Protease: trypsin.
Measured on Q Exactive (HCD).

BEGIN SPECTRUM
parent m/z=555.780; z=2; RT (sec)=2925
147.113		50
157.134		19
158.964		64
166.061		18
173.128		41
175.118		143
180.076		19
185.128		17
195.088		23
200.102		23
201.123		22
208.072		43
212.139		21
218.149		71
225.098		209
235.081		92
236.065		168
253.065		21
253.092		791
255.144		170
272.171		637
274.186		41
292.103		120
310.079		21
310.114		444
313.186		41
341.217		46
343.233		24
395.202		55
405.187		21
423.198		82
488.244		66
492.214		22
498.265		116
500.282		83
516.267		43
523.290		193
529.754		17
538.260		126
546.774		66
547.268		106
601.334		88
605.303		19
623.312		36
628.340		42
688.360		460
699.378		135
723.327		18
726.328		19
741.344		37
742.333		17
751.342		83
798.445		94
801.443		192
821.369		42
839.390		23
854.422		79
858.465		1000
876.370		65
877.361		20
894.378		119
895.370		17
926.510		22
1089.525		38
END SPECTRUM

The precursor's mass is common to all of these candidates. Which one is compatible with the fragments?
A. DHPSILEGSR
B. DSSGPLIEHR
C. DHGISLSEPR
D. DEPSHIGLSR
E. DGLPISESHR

C
The number of matched b and y ions is 4 for A, 2 for B, 13 for C, 2 for D and 2 for E.

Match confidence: 0.99
What each peak is:
ion	m/z
internal IS-28	173.128
y1	175.118
internal HG	195.088
internal IS	201.123
a2	225.098
b2-18	235.081
b2	253.092
y2-17	255.144
y2	272.171
b3-18	292.103
b3	310.114
a4	395.202
b4-18	405.187
b4	423.198
y4	488.244
b5-18	492.214
y9(2+)	498.265
prec-18(2+)	546.774
prec-17(2+)	547.268
y5	601.334
b6-18	605.303
b6	623.312
y6	688.360
y7	801.443
b8-18	821.369
b8	839.390
y8	858.465